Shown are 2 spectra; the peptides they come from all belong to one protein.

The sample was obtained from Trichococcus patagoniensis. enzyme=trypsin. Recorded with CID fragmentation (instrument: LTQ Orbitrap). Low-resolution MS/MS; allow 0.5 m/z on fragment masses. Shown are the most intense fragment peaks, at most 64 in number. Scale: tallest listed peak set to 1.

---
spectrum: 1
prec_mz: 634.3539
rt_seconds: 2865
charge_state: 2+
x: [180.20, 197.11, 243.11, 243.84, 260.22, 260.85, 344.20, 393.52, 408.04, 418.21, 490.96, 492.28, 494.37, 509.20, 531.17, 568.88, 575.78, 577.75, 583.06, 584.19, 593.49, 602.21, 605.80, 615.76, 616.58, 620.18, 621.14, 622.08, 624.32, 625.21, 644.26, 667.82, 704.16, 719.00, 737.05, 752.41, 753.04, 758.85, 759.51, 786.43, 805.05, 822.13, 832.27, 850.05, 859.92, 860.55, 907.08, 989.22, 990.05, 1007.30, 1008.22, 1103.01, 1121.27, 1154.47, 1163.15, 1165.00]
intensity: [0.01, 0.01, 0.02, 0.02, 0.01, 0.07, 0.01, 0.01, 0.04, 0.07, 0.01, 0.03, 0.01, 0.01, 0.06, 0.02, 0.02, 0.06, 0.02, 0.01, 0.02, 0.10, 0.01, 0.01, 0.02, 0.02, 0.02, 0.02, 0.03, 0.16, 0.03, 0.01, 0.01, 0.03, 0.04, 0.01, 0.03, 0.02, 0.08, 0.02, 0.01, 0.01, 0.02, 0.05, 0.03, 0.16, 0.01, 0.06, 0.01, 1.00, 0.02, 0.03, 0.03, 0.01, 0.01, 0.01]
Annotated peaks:
- y4, 418.21
- y5 +L, 531.17
- y6 +I, 644.26
- y7 +D, 759.51
- y8 +T, 860.55
- y9 +F, 1007.30
- y10^2+ +M[Oxidation], 577.75
- b2 +LM[Oxidation], 260.85
- b3 +F, 408.04
- b5 +TD, 624.32
- b6 +I, 737.05
- b10, 1121.27
- b6-H2O, 719.00
- b7-H2O, 832.27
- precursor-H2O^2+, 625.21
Candidate: LM[Oxidation]FTDILGTIK
Probability correct: 0.99
Could also be: -

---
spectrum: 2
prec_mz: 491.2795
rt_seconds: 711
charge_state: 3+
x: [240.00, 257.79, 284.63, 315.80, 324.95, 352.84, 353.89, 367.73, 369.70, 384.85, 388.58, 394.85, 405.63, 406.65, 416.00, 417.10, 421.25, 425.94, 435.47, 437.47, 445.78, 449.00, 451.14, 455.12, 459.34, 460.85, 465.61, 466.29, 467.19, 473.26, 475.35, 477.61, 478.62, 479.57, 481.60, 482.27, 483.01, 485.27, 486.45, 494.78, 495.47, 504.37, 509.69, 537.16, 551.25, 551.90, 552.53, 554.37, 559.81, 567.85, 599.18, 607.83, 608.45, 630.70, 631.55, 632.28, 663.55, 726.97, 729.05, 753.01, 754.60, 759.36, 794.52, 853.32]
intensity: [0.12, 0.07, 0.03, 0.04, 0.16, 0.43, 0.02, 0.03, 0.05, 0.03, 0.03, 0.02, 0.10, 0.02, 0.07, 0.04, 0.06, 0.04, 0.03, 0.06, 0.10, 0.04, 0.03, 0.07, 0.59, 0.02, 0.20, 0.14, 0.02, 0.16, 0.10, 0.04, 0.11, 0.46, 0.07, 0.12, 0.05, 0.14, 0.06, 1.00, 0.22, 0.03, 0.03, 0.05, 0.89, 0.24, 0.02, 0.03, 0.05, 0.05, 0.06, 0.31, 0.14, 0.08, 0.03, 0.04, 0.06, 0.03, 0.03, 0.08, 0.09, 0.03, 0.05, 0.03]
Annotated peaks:
- y6, 759.36
- y8^2+ +SA, 459.34
- y9^2+ +A, 494.78
- y10^2+ +I, 551.25
- y11^2+ +I, 607.83
- y11^3+, 405.63
- b2-H2O, 240.00
- b4-H2O, 466.29
Candidate: EQIIASAKKDNVR
Probability correct: 0.99
Could also be: -

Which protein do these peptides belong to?
Glutamine synthetase (C8U37_111101, A0A2T5IJL2).

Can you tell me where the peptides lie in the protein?
EQIIASAKKDNVR (7-19), LMFTDILGTIK (23-33).

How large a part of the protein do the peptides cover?
24/444 residues (5%).